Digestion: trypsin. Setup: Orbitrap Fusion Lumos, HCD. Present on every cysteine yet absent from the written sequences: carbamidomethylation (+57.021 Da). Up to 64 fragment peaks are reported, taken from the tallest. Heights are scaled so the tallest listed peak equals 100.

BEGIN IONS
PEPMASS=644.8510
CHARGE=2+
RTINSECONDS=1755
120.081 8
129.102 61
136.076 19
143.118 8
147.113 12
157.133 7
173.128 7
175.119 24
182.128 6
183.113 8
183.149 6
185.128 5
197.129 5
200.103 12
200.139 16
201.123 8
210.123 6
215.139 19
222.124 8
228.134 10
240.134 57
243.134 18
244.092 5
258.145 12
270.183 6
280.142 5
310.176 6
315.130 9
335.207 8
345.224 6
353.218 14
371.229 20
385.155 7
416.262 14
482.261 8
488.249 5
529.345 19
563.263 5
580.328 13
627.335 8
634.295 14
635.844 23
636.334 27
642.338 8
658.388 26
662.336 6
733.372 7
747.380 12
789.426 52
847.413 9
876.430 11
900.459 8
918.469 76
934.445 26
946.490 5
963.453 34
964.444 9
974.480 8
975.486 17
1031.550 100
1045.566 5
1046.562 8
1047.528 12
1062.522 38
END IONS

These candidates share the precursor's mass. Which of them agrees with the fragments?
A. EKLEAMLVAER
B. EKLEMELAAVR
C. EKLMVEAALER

B; EKLEMELAAVR. Matching b and y ions: 7 for A, 11 for B and 6 for C.

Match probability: 0.99
Annotated peaks: 157.133 is int LA-CO; 175.119 is y1+; 185.128 is int LA; 215.139 is int LE-CO; 240.134 is b2-H2O+; 243.134 is int LE; 258.145 is b2+; 345.224 is y3+; 353.218 is b3-H2O+; 371.229 is b3+; 416.262 is y4+; 482.261 is b4-H2O+; 529.345 is y5+; 580.328 is y10++; 635.844 is prec-H2O++; 636.334 is prec-NH3++; 658.388 is y6+; 789.426 is y7+; 900.459 is y8-H2O+; 918.469 is y8+; 1031.550 is y9+